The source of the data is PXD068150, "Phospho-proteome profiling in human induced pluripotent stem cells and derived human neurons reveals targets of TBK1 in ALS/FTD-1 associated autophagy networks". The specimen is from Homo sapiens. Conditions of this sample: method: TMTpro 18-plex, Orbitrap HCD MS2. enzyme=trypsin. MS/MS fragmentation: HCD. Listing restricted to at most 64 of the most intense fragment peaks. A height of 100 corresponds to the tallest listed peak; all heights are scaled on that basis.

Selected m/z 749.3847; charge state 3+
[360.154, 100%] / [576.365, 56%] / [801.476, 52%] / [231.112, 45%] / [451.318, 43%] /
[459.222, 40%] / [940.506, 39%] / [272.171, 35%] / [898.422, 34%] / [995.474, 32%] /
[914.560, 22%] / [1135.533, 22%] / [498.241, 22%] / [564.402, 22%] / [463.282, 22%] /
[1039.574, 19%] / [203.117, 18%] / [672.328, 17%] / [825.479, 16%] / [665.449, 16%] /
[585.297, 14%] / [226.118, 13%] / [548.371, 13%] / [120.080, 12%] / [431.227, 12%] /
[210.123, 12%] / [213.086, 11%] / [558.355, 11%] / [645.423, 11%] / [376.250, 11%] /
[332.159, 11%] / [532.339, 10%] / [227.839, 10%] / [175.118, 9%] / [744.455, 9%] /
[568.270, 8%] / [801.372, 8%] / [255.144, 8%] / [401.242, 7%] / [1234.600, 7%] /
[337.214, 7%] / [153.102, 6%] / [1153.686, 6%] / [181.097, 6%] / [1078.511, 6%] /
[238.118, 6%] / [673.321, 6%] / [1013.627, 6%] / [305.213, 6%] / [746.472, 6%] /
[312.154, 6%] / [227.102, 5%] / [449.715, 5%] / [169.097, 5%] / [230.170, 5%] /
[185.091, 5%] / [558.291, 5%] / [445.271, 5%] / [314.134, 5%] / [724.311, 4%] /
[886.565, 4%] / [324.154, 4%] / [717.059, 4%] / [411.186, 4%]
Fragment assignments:
y1 +R: 175.118
y2 +P: 272.171
y5 +PSE: 585.297
y6 +S: 672.328
y7 +E: 801.372
y8 +P: 898.422
y8^2: 449.715
y9 +P: 995.474
y9^2: 498.241
b1 +[TMTpro]-A: 376.250
b2 +S: 463.282
b3 +L: 576.365
b5 +PA: 744.455
b6 +G: 801.476
b7 +L: 914.560
b8 +V: 1013.627
y2-NH3: 255.144
y5-NH3: 568.270
y10-H3PO4: 1078.511
y11-H3PO4: 1135.533
y12-H3PO4: 1234.600
b2-H2O: 445.271
b3-H2O: 558.355
b10-H3PO4: 1153.686
a3: 548.371
a7: 886.565
internal PA: 169.097
internal SP: 185.091
internal PAG: 226.118
internal PE: 227.102
internal PES: 314.134
internal PPE: 324.154
internal PPES: 411.186
intact tag: 305.213
Peptide call: [TMTpro]-ASLPAGLVGT[Phospho]PPESPSEPR
Probability correct: 0.99
Could also be: none in contention
Monoisotopic mass: 2245.1316 Da
Precursor mass error: +0.3 ppm
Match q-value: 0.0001
Species: Homo sapiens
Residues whose order the peaks leave open: P4-A5, G9-T10, P15-E17